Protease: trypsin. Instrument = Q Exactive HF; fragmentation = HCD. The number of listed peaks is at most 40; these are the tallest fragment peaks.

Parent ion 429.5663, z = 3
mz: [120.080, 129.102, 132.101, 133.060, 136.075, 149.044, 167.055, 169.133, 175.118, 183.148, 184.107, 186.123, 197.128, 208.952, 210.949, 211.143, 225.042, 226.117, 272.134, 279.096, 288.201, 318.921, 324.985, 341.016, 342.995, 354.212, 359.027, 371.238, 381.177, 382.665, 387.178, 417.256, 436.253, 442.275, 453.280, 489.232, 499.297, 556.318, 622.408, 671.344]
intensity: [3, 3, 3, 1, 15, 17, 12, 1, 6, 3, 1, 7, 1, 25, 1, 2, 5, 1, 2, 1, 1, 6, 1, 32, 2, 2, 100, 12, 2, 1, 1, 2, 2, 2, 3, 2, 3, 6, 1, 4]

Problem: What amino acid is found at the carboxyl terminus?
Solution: Arginine, R.

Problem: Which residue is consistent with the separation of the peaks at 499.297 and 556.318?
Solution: The spacing of 57.021 matches glycine (G), whose residue mass is 57.021.

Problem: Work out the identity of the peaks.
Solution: 175.118 is y1, 371.238 is y3, 186.123 is y3²⁺, 442.275 is y4, 499.297 is y5, 556.318 is y6, 671.344 is y7, 453.280 is b4, 354.212 is y3-NH3, 226.117 is b2-NH3, 436.253 is b4-NH3, 489.232 is int. PIYD, 136.075 is Y immonium

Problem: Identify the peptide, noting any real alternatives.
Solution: NKPIYDGGAPVR
Estimated probability: 0.99
Alternative assignments: none found

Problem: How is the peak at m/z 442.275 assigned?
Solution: At m/z 442.275: y4, corresponding to the last 4 residues (APVR), charge 1+.

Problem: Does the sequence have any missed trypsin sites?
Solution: The peptide contains none.